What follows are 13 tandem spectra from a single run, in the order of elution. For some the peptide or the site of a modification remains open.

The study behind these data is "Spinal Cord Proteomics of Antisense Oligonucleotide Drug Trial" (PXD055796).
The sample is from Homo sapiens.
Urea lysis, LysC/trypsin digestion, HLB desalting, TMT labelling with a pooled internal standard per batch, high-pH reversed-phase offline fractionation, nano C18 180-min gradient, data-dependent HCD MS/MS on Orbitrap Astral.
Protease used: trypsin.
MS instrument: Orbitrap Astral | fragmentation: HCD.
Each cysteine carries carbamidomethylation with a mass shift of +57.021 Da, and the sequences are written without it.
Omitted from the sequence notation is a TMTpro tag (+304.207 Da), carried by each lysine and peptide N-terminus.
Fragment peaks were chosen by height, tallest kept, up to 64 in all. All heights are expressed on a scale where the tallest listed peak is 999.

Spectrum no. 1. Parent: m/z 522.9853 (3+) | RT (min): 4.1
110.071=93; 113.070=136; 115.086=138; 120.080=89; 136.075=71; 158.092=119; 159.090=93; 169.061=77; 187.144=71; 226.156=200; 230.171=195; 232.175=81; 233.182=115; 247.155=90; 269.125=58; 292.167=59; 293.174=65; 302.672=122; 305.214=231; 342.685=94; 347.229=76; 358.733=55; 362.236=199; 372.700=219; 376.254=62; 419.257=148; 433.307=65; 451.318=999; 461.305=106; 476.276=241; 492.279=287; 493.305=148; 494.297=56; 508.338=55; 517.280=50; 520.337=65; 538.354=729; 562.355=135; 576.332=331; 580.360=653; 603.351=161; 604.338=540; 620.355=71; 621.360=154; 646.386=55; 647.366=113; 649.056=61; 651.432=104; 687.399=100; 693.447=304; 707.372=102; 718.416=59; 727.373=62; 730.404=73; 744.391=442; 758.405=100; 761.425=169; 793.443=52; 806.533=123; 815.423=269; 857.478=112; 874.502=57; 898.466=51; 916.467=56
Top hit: NGQR[Deamidated]LLEK
Certainty: probable, 90%
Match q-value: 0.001
Observed mass: 1565.934 Da
Order not shown by the fragments: none
Assignments:
cleaved tag 305.214
y3++ 347.229
b4-NH3++ 372.700
b1 419.257
y1-H2O 433.307
y1 451.318
b2 476.276
b6++ 494.297
y2-H2O 562.355
a3 576.332
y2 580.360
b3 604.338
y3 693.447
b4-NH3 744.391
b4 761.425
y4 806.533
b5-NH3 857.478
b5 874.502

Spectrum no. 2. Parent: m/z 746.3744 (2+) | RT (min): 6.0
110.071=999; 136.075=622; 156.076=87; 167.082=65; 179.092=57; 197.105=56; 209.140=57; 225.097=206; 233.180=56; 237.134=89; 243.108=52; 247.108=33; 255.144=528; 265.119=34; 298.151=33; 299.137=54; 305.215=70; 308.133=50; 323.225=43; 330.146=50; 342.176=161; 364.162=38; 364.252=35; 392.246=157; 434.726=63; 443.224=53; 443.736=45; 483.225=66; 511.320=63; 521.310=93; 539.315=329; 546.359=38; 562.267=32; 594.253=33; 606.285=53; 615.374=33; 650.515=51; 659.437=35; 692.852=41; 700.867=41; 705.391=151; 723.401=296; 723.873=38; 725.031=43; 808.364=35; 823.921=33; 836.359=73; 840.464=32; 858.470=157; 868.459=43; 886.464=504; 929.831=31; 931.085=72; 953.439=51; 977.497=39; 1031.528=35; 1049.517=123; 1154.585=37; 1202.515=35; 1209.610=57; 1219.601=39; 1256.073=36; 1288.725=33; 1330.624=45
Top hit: SFPSYYTSHV
Certainty: confident, 99%
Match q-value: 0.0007
Observed mass: 1490.734 Da
Order not shown by the fragments: P3-S4, H9-V10
Assignments:
immonium H 110.071
immonium Y 136.075
internal-SH 225.097
y2-H2O 237.134
internal-YT-H2O 247.108
y2 255.144
internal-YT 265.119
cleaved tag 305.215
y3 342.176
a1 364.252
b1 392.246
y4 443.224
a2 511.320
b2-H2O 521.310
b2 539.315
y5 606.285
b4-H2O 705.391
b4 723.401
a5 858.470
b5-H2O 868.459
b5 886.464
y8 953.439
b6-H2O 1031.528
b6 1049.517
b8-H2O 1219.601

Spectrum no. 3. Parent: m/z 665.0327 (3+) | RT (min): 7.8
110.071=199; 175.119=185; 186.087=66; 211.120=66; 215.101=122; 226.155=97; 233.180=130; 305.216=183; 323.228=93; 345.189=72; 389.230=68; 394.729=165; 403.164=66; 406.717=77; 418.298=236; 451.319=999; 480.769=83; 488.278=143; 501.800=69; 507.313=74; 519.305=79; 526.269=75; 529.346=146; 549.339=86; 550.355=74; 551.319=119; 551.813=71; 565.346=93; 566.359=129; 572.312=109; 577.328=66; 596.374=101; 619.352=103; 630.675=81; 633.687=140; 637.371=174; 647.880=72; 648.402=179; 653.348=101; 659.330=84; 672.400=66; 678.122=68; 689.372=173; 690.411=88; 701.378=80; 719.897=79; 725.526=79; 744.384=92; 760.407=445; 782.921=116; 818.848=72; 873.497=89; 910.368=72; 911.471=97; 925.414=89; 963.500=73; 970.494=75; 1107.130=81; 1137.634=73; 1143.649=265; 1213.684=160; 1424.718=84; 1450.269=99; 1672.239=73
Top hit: ITGNSGERLACGIIAR with an M+1 precursor
Certainty: probable, 90%
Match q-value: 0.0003
Observed mass: 1992.076 Da (M+1 peak)
Order not shown by the fragments: T2-N4, S5-E7, G12-A15
Assignments:
y1 175.119
cleaved tag 305.216
y6++ 345.189
b1 418.298
y5 529.346
b4-H2O 672.400
y6 689.372
b4 690.411
y7 760.407
y8 873.497
b7 963.500

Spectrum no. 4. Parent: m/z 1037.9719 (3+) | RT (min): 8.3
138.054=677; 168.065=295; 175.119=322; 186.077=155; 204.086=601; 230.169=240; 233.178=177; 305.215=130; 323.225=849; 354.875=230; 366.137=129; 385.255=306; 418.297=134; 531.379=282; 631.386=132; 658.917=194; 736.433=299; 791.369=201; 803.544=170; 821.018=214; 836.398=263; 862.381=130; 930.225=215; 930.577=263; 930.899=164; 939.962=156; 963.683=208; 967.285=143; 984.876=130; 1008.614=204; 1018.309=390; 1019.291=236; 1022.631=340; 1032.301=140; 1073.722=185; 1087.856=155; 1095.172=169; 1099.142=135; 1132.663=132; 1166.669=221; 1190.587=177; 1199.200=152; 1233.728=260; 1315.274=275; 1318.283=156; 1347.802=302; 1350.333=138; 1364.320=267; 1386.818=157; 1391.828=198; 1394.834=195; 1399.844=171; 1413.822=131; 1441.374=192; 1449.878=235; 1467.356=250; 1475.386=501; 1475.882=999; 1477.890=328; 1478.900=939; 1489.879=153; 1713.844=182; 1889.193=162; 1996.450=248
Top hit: LIKSNVPELRGHFPLSITLVLR with an M+1 precursor
Certainty: possible, 60%
Observed mass: 3110.894 Da (M+1 peak)
Assignments:
y1 175.119
cleaved tag 305.215
b1 418.297
b2 531.379
b3 963.683
b14++ 1099.142
b16++ 1199.200

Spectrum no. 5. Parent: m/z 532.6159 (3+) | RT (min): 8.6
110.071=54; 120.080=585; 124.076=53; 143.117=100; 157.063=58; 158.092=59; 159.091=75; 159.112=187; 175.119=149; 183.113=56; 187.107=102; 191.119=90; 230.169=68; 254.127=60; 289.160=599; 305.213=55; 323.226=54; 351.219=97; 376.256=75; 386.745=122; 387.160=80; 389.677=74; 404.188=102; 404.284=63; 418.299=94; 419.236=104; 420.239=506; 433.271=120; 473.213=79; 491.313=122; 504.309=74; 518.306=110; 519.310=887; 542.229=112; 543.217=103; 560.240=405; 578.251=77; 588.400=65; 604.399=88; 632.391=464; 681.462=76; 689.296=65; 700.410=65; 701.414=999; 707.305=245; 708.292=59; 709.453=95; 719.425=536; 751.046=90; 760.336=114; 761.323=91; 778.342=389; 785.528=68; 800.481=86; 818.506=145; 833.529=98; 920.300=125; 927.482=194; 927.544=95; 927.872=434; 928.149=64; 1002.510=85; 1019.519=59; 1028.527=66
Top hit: DVLSVAFSS[Dehydrated]DNR
Certainty: likely, 70%
Not ruled out: DVLSVAFS[Dehydrated]SDNR (unlikely, 15%)
Observed mass: 1594.826 Da
Assignments, assuming the first:
immonium F 120.080
y1-NH3 158.092
internal-SV-CO 159.112
y1 175.119
internal-SV 187.107
y2 289.160
cleaved tag 305.213
y3-NH3 387.160
y7++ 389.677
y3 404.188
b1 420.239
y4 473.213
a2 491.313
b2 519.310
y5-H2O 542.229
y5-NH3 543.217
y5 560.240
a3 604.399
b3 632.391
y6-H2O 689.296
b4-H2O 701.414
y6 707.305
b4 719.425
y7-H2O 760.336
y7-NH3 761.323
y7 778.342
b5-H2O 800.481
b5 818.506

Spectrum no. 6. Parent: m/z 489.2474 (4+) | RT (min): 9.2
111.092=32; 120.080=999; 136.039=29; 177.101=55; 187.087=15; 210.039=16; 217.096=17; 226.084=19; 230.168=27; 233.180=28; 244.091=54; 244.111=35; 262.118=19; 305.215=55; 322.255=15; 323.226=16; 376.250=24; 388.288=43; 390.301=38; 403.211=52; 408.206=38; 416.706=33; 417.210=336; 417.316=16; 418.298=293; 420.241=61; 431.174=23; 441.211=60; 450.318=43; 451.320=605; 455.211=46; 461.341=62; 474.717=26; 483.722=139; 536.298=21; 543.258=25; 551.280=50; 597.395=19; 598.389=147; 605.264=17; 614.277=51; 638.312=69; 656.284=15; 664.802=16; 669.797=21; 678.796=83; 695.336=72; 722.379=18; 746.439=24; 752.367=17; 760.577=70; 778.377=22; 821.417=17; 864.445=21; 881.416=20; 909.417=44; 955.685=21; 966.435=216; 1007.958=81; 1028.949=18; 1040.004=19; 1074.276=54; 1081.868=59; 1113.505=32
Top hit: DMSGT[Dehydrated]MGFNEFK
Certainty: probable, 85%
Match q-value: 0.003
Observed mass: 1952.960 Da
Order not shown by the fragments: N9-E10
Assignments:
immonium F 120.080
internal-NE-H2O 226.084
internal-NE 244.091
internal-FN 262.118
cleaved tag 305.215
b1 420.241
y1 451.320
b2 551.280
y2 598.389
b3 638.312
b4 695.336
b5 778.377
a6 881.416
b6 909.417
b7 966.435
b8 1113.505

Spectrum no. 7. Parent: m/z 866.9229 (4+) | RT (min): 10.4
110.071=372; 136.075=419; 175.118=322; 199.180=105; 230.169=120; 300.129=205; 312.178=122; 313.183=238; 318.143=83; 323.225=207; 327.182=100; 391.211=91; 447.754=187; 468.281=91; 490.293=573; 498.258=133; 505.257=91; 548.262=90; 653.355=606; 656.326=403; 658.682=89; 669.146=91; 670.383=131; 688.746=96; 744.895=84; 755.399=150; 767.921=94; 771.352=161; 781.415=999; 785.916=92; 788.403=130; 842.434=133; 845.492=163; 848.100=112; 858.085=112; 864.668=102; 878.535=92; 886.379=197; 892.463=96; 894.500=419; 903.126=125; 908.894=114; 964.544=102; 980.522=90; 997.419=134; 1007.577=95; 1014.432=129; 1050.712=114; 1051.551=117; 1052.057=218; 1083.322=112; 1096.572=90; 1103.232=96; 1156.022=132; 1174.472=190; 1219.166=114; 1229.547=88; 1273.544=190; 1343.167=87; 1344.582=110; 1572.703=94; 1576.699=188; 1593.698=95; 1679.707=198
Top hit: QGYQLIEGNQVLHSFTAVCQDDGTWHR with an M+1 precursor
Certainty: likely, 75%
Not ruled out: QGYQLIEGN[Deamidated]QVLHSFTAVCQDDGTWHR (unlikely, 10%)
Observed mass: 3463.662 Da (M+1 peak)
Assignments, assuming the first:
immonium H 110.071
immonium Y 136.075
y1 175.118
internal-GNQ 300.129
y2 312.178
b2 490.293
y3 498.258
b3 653.355
y5 656.326
y6 771.352
b4 781.415
y7 886.379
b5 894.500
y15++ 908.894
y8-NH3 997.419
b6 1007.577
y8 1014.432
b16-H2O++ 1051.551
b16-NH3++ 1052.057
y20-NH3++ 1156.022
y9 1174.472
y10 1273.544
y11 1344.582
y14 1679.707

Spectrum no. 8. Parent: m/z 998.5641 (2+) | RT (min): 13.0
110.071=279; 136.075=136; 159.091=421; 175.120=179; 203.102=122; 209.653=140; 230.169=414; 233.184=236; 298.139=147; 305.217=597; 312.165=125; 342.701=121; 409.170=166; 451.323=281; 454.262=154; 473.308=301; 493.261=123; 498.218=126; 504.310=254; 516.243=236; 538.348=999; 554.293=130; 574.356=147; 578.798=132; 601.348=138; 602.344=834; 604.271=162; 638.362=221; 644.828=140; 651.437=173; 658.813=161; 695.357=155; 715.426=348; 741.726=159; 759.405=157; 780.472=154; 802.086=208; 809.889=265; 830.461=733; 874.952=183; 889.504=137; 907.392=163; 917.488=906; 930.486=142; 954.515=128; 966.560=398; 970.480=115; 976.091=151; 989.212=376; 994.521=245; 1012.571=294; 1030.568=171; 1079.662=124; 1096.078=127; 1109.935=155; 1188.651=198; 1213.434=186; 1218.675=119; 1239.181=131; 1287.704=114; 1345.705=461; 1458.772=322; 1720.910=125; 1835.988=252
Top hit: PAEIDSLWEISK
Certainty: confident, 99%
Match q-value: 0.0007
Observed mass: 1995.114 Da
Order not shown by the fragments: P1-A2
Assignments:
immonium W 159.091
y1 451.323
b2 473.308
internal-SLWE 516.243
y2 538.348
a3 574.356
b3 602.344
y3 651.437
b4 715.426
y4 780.472
b5 830.461
b6 917.488
y5 966.560
b7-H2O 1012.571
b7 1030.568
y6 1079.662
b9 1345.705
b10 1458.772

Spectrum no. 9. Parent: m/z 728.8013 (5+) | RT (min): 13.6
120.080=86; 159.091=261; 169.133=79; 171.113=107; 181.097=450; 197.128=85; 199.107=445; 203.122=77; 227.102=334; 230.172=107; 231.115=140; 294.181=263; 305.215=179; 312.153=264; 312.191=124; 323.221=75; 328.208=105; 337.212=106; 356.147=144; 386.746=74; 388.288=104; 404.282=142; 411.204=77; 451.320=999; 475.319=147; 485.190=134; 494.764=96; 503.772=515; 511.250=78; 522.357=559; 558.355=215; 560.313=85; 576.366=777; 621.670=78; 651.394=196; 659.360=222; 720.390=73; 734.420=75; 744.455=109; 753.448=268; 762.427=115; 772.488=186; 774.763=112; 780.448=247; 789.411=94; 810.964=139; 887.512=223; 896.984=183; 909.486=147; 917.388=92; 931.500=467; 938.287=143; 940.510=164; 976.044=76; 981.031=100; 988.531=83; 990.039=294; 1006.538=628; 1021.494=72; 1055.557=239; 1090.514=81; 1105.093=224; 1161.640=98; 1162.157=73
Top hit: VATPVDWKDGDSVMVLPTIPEEEAK with an M+1 precursor
Certainty: confident, 99%
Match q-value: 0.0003
Observed mass: 3638.970 Da (M+1 peak)
Order not shown by the fragments: P4-V5, W7-K8, G10-D11, P17-T18
Assignments:
immonium W 159.091
internal-PV-CO 169.133
internal-TP-CO 171.113
internal-TP-H2O 181.097
internal-PV 197.128
internal-TP 199.107
internal-VM-CO 203.122
internal-PE 227.102
internal-VM 231.115
internal-LPT-H2O 294.181
cleaved tag 305.215
internal-PVD 312.153
internal-LPT 312.191
internal-PEE 356.147
b1 404.282
y1 451.320
b2 475.319
internal-PEEE 485.190
y6-H2O++ 494.764
y6++ 503.772
y2 522.357
b3-H2O 558.355
y7++ 560.313
b3 576.366
y3 651.394
y9++ 659.360
internal-DWK 734.420
b8-H2O++ 744.455
b8++ 753.448
y4-H2O 762.427
b5 772.488
y4 780.448
b9++ 810.964
b6 887.512
b11++ 896.984
y5 909.486
b12-H2O++ 931.500
b12++ 940.510
b13-H2O++ 981.031
y6-H2O 988.531
b13++ 990.039
y6 1006.538
b14++ 1055.557
b15++ 1105.093
b16++ 1161.640

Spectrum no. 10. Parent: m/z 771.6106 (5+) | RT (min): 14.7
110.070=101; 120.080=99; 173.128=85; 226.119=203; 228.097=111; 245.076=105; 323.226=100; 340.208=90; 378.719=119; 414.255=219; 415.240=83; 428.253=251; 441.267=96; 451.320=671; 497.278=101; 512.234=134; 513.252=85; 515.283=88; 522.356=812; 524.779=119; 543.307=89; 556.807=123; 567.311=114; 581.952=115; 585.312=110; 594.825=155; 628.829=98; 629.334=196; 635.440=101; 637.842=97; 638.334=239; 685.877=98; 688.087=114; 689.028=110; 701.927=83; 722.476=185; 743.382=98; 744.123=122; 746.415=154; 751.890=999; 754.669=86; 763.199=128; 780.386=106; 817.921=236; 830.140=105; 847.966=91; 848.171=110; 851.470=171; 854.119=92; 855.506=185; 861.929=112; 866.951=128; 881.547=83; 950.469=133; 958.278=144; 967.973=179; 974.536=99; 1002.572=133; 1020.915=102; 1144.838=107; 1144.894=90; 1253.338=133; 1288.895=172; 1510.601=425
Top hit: HLSNVSSTGSIDMVDSPQLATLADEVSASLAK with an M+2 precursor
Certainty: probable, 90%
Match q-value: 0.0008
Observed mass: 3853.017 Da (M+2 peak)
Order not shown by the fragments: H1-N4, T8-S10, I11-D12, M13-V14, D15-S16, P17-A28
Assignments:
immonium H 110.070
internal-PQ 226.119
internal-DE 245.076
b4++ 378.719
b5++ 428.253
y1 451.320
b7++ 515.283
y2 522.356
b8-H2O++ 556.807
b9-H2O++ 585.312
b10-H2O++ 628.829
b10-H2O++ 13C 629.334
y3 635.440
b10++ 637.842
y4 722.476
b12-NH3++ 743.382
y12-NH3++ 746.415
b12++ 751.890
b5 855.506
b14++ 866.951
b16++ 967.973

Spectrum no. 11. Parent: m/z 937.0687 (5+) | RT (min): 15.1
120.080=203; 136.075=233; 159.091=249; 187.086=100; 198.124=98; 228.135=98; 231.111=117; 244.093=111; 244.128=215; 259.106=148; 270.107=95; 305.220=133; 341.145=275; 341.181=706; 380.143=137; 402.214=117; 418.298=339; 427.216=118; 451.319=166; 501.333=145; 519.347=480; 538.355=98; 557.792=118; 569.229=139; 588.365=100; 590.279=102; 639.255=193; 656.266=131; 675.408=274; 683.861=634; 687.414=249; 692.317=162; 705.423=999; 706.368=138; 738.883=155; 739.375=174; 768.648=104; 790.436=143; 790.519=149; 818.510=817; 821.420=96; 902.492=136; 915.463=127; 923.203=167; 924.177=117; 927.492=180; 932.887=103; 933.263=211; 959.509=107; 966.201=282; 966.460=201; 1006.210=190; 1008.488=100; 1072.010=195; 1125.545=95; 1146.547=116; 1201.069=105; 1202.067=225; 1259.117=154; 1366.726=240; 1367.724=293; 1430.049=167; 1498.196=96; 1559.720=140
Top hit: LTWIPGDANNSPITDYVVQFEEDQFQPGVWHDHSK with an M+3 precursor
Certainty: probable, 85%
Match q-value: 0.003
Observed mass: 4680.307 Da (M+3 peak)
Order not shown by the fragments: P5-I13, T14-V17, V18-F20, E21-Q24, F25-Q26, P27-W30
Assignments:
immonium F 120.080
immonium Y 136.075
immonium W 159.091
internal-VQ 228.135
internal-DQ 244.093
internal-PGD 270.107
internal-PGDA 341.145
internal-TDY 380.143
b1 418.298
internal-PITD 427.216
y1 451.319
b2-H2O 501.333
b2 519.347
y2 538.355
internal-PGDANN 569.229
internal-PITDY 590.279
y3 675.408
y9++ 683.861
b3-H2O 687.414
internal-PGVWHD 692.317
b3 705.423
y10-H2O++ 738.883
y10-NH3++ 739.375
y4 790.436
b4 818.510
y11++ 821.420
y5 927.492
y15++ 1072.010
y17-NH3++ 1201.069
y18++ 1259.117
y9 1366.726
y9 13C 1367.724
y22++ 1498.196

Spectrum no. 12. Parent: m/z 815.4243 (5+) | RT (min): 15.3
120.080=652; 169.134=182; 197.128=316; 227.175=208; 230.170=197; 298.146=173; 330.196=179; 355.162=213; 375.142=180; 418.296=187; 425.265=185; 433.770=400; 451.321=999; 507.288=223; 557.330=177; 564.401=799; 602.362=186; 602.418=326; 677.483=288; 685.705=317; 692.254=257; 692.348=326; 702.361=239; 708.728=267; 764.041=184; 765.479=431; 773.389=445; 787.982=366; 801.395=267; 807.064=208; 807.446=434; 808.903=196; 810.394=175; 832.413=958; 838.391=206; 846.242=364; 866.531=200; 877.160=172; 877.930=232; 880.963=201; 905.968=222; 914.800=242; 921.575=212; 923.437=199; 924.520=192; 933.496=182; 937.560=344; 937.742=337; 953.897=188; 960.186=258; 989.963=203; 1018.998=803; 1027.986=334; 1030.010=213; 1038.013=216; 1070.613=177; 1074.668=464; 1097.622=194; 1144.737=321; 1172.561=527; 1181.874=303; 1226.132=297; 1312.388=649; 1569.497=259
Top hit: LALYTACGGM[Oxidation]NPQECLPVILDVGTENEELLK with an M+1 precursor
Certainty: likely, 65%
Not ruled out: LALYTACGGMNP[Oxidation]QECLPVILDVGTENEELLK with an M+1 precursor (unlikely, 10%); LALYTACGGMNPQECLP[Oxidation]VILDVGTENEELLK with an M+1 precursor (unlikely, 10%)
Observed mass: 4072.085 Da (M+1 peak)
Assignments, assuming the first:
b1 418.296
y1 451.321
y2 564.401
b3 602.418
y3 677.483
b4 765.479
b5 866.531
b6 937.560

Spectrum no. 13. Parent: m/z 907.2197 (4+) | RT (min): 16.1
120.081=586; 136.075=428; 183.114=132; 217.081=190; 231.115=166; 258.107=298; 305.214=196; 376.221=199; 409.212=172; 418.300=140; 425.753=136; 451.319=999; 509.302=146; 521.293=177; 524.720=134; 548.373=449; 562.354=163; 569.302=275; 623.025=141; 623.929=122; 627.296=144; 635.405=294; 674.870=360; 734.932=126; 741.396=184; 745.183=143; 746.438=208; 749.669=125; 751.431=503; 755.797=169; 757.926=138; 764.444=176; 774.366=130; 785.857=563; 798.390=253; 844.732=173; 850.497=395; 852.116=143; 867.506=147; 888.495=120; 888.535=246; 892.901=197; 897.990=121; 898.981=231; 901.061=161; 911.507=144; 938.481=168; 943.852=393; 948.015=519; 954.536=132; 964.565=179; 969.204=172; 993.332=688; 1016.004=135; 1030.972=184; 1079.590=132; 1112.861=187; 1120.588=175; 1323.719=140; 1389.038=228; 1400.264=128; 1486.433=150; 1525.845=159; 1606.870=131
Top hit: GFLEVSNSPLSEEAVLGFEYGMSIESPK with an M+1 precursor
Certainty: probable, 90%
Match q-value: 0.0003
Observed mass: 3624.850 Da (M+1 peak)
Order not shown by the fragments: G1-F2, L3-E4, S6-M22, S23-I24
Assignments:
immonium F 120.081
immonium Y 136.075
cleaved tag 305.214
y1 451.319
b2 509.302
y2 548.373
internal-PLSEEA 627.296
y3 635.405
y4-H2O 746.438
b4 751.431
y4 764.444
b5 850.497
y6 964.565
b8-H2O 1120.588